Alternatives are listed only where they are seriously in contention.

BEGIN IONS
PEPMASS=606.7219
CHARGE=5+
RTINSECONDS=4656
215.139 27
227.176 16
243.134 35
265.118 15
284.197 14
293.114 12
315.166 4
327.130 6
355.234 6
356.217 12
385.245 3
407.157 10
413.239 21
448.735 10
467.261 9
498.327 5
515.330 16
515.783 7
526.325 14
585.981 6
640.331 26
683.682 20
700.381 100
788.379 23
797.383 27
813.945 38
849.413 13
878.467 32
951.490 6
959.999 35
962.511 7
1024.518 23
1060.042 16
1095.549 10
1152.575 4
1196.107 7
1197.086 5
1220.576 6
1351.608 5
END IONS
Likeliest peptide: GLIEIISNAAEYENIPIRHHEDNLLR, probability 0.99
Mods: none; Mass error: +0.0 ppm; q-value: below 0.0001; Protein match: U5 small nuclear ribonucleoprotein 200 kDa helicase (Snrnp200, Q6P4T2); Location: 1844-1869; Organism: Mus musculus; Neutral mass: 3028.573 Da; Residues the ladder does not order: G1-I3, N14-I15, P16-H19, H20-D22, N23-R26
Peaks accounted for: 515.330 is y4; 448.735 is y7++; 700.381 is y11++; 467.261 is y11+++; 813.945 is y13++; 878.467 is y14++; 585.981 is y14+++; 959.999 is y15++; 640.331 is y15+++; 1024.518 is y16++; 1060.042 is y17++; 1095.549 is y18++; 1152.575 is y19++; 1196.107 is y20++; 284.197 is b3; 413.239 is b4; 526.325 is b5; 951.490 is y15-NH3++; 385.245 is a4; 498.327 is a5; 215.139 is internal IE-CO; 227.176 is internal LI; 243.134 is internal IE; 265.118 is internal EY-CO; 293.114 is internal EY; 315.166 is internal ISN; 356.217 is internal LIE; 407.157 is internal YEN

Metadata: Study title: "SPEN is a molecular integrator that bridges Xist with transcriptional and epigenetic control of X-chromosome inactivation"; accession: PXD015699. Origin (species): Mus musculus. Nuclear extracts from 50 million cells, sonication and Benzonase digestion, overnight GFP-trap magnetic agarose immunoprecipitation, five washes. Conditions of this sample: material: nuclear extract; extract: GFP-trap immunoprecipitate. Proteolysis: trypsin. The spectra come from Q Exactive HF-X, and fragmentation was by HCD.